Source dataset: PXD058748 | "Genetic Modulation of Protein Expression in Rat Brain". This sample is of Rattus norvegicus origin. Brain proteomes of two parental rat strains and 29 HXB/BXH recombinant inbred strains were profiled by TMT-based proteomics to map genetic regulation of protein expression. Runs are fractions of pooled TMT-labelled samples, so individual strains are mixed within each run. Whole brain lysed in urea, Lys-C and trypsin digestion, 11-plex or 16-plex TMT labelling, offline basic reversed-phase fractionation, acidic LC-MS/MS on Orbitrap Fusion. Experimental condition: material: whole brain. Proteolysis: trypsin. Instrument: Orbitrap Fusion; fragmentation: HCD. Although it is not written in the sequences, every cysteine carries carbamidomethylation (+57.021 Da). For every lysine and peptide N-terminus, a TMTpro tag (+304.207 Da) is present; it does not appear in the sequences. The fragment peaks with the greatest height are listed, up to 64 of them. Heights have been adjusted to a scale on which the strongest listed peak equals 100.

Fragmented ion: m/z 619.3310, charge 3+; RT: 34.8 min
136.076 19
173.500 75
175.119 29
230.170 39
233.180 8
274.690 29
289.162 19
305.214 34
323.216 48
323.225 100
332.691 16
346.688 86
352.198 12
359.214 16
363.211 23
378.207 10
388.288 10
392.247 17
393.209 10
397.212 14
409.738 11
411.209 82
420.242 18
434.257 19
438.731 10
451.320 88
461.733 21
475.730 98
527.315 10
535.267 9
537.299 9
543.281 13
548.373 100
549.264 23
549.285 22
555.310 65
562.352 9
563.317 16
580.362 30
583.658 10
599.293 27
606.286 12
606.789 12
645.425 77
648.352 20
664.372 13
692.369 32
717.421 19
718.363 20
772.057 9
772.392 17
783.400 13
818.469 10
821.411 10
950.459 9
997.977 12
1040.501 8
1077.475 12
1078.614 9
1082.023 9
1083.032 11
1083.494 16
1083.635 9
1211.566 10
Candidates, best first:
1) SYHEEFNPPK, 0.99
Elemental formula: C73[13C]14H128N16[15N]4O24 | Calculated monoisotopic mass: 1854.9761 Da | Mass error: -2.7 ppm | Explained intensity: 53% | Cleavages seen: 9 of 9
Peak labels: imm(Y) = 136.076; y2++ = 274.690; tag ion = 305.214; y3++ = 323.216; b3++ = 346.688; b1 = 392.247; b4++ = 411.209; y1 = 451.320; b5++ = 475.730; a2 = 527.315; b2-H2O = 537.299; y2 = 548.373; b6++ = 549.264; b2 = 555.310; b7++ = 606.286; b7++ isotope = 606.789; y3 = 645.425; a3 = 664.372; b3 = 692.369; b4 = 821.411; b5 = 950.459; b7 = 1211.566